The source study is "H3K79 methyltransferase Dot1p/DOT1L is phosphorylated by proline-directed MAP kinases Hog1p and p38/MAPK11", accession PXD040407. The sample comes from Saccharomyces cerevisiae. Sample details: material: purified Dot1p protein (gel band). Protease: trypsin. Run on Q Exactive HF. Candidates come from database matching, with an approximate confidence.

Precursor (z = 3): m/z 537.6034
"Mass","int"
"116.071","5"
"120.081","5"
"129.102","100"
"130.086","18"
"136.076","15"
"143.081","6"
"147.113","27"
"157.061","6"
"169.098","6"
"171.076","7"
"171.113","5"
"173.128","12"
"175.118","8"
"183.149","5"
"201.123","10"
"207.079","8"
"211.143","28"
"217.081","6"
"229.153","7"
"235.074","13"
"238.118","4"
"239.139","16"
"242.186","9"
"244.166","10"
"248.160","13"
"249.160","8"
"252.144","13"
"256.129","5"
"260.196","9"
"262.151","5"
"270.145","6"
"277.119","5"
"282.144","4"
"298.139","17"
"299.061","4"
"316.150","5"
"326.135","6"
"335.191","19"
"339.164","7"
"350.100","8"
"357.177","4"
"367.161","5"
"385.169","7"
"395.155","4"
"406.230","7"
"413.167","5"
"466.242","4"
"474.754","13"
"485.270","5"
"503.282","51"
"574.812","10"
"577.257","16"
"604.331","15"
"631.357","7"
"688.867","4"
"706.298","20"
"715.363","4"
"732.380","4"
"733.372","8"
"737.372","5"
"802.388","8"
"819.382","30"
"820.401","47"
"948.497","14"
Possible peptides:
1) M(+15.99)SDLSLKSETPASTK, 99%
Modifications: oxidation on M1 | Elemental formula: C66H115N17O27S | Calculated monoisotopic mass: 1609.7869 Da | Mass error: +0.9 ppm | Bond coverage: 13 of 14 | Source protein: Serine/threonine-protein kinase PTK2/STK2 (PTK2, P47116) | Precursor neutral mass: 1609.788 Da | Order not shown by the fragments: S5-L6
Ion assignments:
- 147.113: y1+
- 248.160: y2+
- 335.191: y3+
- 406.230: y4+
- 503.282: y5+
- 252.144: y5++
- 604.331: y6+
- 733.372: y7+
- 820.401: y8+
- 948.497: y9+
- 474.754: y9++
- 574.812: y11++
- 631.357: y12++
- 688.867: y13++
- 732.380: y14++
- 235.074: b2+
- 350.100: b3+
- 129.102: y1-H2O+
- 130.086: y1-NH3+
- 116.071: y2-NH3++
- 485.270: y5-H2O+
- 715.363: y7-H2O+
- 802.388: y8-H2O+
- 466.242: y9-NH3++
- 171.076: b2-CH4SO+
- 207.079: a2+
- 169.098: internal PA
- 173.128: internal LS-CO
- 201.123: internal LS
- 217.081: internal SE
- 238.118: internal PAS-H2O
- 242.186: internal LK
- 256.129: internal PAS
- 270.145: internal TPA
- 298.139: internal SDL-H2O
- 316.150: internal SDL
- 357.177: internal TPAS